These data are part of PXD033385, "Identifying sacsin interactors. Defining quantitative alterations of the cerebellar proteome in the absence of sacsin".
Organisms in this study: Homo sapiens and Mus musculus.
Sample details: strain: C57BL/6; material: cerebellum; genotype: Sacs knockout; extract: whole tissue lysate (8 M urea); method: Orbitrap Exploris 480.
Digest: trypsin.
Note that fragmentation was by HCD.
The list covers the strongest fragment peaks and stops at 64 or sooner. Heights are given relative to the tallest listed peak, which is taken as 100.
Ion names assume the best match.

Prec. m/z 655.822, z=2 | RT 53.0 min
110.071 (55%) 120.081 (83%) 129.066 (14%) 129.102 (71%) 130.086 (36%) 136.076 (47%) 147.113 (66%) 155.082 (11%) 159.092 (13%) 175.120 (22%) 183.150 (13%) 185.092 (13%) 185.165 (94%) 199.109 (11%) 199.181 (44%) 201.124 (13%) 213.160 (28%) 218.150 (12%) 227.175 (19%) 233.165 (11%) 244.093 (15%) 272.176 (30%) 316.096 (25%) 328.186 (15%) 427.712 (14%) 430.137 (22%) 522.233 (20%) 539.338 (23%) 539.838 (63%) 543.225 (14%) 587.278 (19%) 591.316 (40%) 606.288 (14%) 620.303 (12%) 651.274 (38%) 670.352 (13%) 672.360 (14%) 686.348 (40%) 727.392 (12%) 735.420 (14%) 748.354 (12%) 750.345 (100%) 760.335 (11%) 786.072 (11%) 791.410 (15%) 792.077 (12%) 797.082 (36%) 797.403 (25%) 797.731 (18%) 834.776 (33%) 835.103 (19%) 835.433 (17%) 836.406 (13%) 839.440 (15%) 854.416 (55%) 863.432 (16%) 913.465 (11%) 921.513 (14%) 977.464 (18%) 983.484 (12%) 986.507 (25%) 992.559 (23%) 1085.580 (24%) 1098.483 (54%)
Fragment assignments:
147.113 → y1
218.150 → y2
620.303 → y5
854.416 → y7
427.712 → y7^2
1098.483 → y9
606.288 → y10^2
213.160 → b2
328.186 → b3
129.102 → y1-H2O
130.086 → y1-NH3
201.124 → y2-NH3
836.406 → y7-H2O
185.165 → a2
110.071 → imm H
159.092 → imm W
Likeliest peptide: VIDEPHTDWAK - almost certain
Share of listed intensity explained: 33% | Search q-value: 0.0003 | Precursor neutral mass: 1309.629 Da | Cleavage: one end was not made by the enzyme | Residues whose order the peaks leave open: P5-H6, T7-W9